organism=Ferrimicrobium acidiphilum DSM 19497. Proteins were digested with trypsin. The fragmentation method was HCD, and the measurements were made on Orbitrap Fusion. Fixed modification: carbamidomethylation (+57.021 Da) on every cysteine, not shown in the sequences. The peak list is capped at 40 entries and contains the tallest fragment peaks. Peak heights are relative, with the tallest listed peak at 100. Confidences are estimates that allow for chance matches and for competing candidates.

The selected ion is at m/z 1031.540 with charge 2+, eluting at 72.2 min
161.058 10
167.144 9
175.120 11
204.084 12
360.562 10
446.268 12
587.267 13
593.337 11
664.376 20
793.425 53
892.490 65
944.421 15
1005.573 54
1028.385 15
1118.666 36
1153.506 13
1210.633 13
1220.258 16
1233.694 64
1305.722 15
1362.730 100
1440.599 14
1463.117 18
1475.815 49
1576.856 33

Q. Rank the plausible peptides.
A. LDAGETLEDLLVEAFATVR
Confidence: secure

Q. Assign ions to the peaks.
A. 1362.730 y12, 892.490 y8, 1233.694 y11, 1005.573 y9, 793.425 y7, 1475.815 y13, 1118.666 y10, 1576.856 y14, 664.376 y6, 944.421 b9, 587.267 b6, 446.268 y4, 175.120 y1, 593.337 y5

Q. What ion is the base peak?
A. m/z 1362.730 is y12: the last 12 residues (EDLLVEAFATVR), charge 1+.